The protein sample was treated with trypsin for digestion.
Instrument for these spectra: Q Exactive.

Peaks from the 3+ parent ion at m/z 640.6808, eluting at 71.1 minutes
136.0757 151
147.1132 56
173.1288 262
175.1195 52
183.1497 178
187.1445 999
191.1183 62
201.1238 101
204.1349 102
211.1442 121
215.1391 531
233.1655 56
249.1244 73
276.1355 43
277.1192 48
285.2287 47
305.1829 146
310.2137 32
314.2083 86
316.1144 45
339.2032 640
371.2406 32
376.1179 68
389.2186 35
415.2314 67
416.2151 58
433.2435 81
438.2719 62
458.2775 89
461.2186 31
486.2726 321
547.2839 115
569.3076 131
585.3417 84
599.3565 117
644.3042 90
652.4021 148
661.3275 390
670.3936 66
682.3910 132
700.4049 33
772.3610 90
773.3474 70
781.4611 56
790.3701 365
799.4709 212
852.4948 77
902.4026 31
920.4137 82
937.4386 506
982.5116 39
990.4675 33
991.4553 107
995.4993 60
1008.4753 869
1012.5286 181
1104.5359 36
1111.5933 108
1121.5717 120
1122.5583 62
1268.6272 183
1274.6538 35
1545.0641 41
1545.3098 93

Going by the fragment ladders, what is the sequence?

The neutral mass calculated from the precursor m/z 640.6808 and charge 3+ is 1919.021 Da.

y ions: C-terminus first, starting mass water plus a proton (19.018):
y1 147.1132: +128.0954 = K
y2 204.1349: +57.0217 = G
y3 305.1829: +101.0480 = T
y4 433.2435: +128.0606 = Q
y5 547.2839: +114.0404 = N
y6 661.3275: +114.0436 = N
y7 790.3701: +129.0426 = E
y8 937.4386: +147.0685 = F
y9 1008.4753: +71.0367 = A
y11 1268.6272: +260.1519 = a gap (could be F + L/I, in either order)
MH+ exceeds the last y ion by 651.40, corresponding to a gap that this step does not resolve

b series | from N-terminus | start H+ (1.007):
b2 215.1391: +214.1318 = a gap (could be L/I + T, in either order)
b3 314.2083: +99.0692 = V
b? 652.4021: +338.1938 = a gap that this step does not resolve
b? 799.4709: +147.0688 = F

Across the two ladders, b 799.4709 to the complement of y 1008.4753: 113.09 = L/I

The steps fix [214.1318 Da]V[338.1938 Da]FLAFENNQTGK, where a mass stands for residues that they leave open. Any L could be I.

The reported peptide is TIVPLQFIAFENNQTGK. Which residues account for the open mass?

TI weighs 214.132, for the gap of 214.1318.
PLQ weighs 338.195, for the gap of 338.1938.
Its calculated mass is 1919.015 Da, and the precursor gives 1919.021.

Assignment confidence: firm, 99%
Peak labels: {"147.11": "y1", "183.15": "internal PL-CO", "187.14": "a2", "204.13": "y2", "211.14": "internal PL", "215.14": "b2", "249.12": "internal FE-CO", "276.14": "internal QF", "277.12": "internal FE", "305.18": "y3", "310.21": "internal IVP", "314.21": "b3", "339.20": "internal PLQ", "389.22": "internal LQF", "415.23": "y4-H2O", "416.22": "y4-NH3", "433.24": "y4", "438.27": "internal VPLQ", "486.27": "internal PLQF", "547.28": "y5", "599.36": "internal PLQFI", "644.30": "y6-NH3", "652.40": "b6", "661.33": "y6", "670.39": "internal PLQFIA", "772.36": "y7-H2O", "773.35": "y7-NH3", "781.46": "b7-H2O", "790.37": "y7", "799.47": "b7", "920.41": "y8-NH3", "937.44": "y8", "990.47": "y9-H2O", "991.46": "y9-NH3", "1008.48": "y9", "1104.54": "y10-NH3", "1268.63": "y11"}
Probable co-eluting peptide: SLMEDAYVC[Carbamidomethyl]GLLHDLGK (3+, m/z 640.98): b2 201.12, y5 569.31, y6 682.39, y8 852.49, y9 1012.53, y10 1111.59, y11 1274.65